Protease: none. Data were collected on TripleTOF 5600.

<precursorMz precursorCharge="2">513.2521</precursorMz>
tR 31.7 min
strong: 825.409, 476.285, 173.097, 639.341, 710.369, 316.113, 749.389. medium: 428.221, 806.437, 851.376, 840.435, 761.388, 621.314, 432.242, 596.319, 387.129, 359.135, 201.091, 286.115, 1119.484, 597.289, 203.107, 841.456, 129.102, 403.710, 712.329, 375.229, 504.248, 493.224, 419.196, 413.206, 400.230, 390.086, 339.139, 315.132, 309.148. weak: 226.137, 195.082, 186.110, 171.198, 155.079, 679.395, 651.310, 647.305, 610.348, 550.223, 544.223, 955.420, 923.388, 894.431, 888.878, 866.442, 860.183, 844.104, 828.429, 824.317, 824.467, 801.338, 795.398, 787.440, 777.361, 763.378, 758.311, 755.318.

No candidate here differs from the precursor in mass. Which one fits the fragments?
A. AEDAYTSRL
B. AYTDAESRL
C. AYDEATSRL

AEDAYTSRL (A).

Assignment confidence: 99%
Fragment annotation:
b2	201.09
b3	316.11
y3	375.23
y7²⁺	413.21
y4	476.29
prec-H2O²⁺	504.25
b5	550.22
y5	639.34
y6	710.37
y7	825.41